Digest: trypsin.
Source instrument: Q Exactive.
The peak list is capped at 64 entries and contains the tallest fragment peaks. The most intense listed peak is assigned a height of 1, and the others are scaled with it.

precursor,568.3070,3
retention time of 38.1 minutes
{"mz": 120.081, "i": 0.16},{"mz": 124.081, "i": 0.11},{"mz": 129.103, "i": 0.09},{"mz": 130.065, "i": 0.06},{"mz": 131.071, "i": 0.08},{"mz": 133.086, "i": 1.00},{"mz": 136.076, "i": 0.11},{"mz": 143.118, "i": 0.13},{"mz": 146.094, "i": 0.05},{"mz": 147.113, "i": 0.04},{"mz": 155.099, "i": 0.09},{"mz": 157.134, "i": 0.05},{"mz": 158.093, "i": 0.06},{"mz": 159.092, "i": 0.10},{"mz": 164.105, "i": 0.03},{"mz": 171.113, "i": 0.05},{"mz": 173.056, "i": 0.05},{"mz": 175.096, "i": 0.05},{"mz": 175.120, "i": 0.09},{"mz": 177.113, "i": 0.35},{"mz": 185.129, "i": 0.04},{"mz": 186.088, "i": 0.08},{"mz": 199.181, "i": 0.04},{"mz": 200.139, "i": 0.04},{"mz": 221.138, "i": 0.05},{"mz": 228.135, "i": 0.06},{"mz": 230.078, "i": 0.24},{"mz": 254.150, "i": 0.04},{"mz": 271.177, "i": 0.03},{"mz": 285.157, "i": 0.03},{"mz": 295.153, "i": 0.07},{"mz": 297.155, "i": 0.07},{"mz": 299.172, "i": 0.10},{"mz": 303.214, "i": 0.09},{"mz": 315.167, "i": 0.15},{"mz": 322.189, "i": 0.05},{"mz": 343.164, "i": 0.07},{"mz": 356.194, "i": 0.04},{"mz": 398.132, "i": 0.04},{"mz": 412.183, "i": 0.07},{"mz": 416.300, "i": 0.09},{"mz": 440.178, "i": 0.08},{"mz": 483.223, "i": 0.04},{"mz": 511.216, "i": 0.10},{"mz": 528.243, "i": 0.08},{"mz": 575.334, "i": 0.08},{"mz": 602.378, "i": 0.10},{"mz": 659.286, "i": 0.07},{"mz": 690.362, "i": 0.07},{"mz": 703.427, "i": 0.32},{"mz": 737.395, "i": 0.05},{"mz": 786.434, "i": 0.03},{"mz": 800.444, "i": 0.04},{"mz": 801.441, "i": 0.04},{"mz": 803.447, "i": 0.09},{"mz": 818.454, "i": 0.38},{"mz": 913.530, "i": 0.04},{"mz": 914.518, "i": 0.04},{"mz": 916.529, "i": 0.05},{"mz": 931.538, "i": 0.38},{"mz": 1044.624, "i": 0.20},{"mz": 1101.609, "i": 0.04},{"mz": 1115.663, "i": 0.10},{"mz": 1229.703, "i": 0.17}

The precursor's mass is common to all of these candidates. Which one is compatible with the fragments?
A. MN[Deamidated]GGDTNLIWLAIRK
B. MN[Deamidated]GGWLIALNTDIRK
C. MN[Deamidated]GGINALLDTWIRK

Best fit: C

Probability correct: 0.98
Annotated peaks: y6 = 818.454 | y7 = 931.538 | y5 = 703.427 | internal N[Deamidated]GG = 230.078 | y8 = 1044.624 | y10 = 1229.703 | y4 = 602.378 | y9 = 1115.663 | W immonium = 159.092 | internal INA = 299.172 | y1-H2O = 129.103 | y2 = 303.214 | y3 = 416.300 | internal N[Deamidated]GGI = 343.164 | b7 = 659.286 | internal GGI = 228.135 | y1 = 147.113 | internal GINA = 356.194 | y7-NH3 = 914.518 | y6-H2O = 800.444 | y3-NH3++ = 200.139 | y7-H2O = 913.530 | internal GIN = 285.157 | y14++ = 786.434